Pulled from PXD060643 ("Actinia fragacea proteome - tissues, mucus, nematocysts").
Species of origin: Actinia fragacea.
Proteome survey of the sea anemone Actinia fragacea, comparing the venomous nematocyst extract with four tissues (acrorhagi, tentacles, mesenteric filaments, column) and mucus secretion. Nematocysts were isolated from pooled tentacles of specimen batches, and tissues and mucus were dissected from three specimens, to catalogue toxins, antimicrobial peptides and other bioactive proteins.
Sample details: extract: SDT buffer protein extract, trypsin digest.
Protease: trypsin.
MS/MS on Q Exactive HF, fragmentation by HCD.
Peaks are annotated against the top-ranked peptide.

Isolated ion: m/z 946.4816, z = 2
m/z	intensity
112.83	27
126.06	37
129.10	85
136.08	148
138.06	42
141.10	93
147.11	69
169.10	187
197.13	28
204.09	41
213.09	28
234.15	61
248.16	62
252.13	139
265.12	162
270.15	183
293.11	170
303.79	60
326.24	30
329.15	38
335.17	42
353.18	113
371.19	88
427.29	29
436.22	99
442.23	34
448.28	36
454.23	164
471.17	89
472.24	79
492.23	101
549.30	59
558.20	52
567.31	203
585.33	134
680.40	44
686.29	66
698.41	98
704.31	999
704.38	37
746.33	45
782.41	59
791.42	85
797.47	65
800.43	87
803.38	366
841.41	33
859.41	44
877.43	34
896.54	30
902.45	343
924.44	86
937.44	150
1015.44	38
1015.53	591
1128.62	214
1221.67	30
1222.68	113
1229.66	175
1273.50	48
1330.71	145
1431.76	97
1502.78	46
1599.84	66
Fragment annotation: 704.31 is y6; 1015.53 is y9; 803.38 is y7; 902.45 is y8; 1128.62 is y10; 169.10 is internal PA; 270.15 is internal PAT; 1229.66 is y11; 293.11 is b2; 265.12 is a2; 136.08 is imm. Y; 1330.71 is y12; 252.13 is internal PAT-H2O; 585.33 is internal PATTTI; 492.23 is y4; 1431.76 is y13; 141.10 is internal PA-CO; 471.17 is internal PDEE; 371.19 is internal PATT; 800.43 is y15(2+); 129.10 is y1-H2O; 791.42 is y15-H2O(2+); 472.24 is internal PATTT; 147.11 is y1; 1599.84 is y15; 234.15 is y2; 558.20 is internal PDEES; 1502.78 is y14; 746.33 is b7-H2O; 859.41 is b8-H2O; 877.43 is b8; 326.24 is internal IIV; 427.29 is internal TIIV; 197.13 is internal VP; 213.09 is internal PD
Top hit: YEPATTTIIVVPDEESK
Assignment confidence: almost certain, 99%
Lower-ranked matches: none
Modified residues: none
Chemical formula: C84H134N18O31
Theoretical neutral mass: 1890.9462 Da
Mass error: +1.3 ppm
Bond coverage: 13 of 16
Protein: Band 4.1-like protein 1 (LOC116288924, A0A6P8HGD4)
Measured neutral mass: 1890.949 Da
Order not shown by the fragments: Y1-E2, P12-D13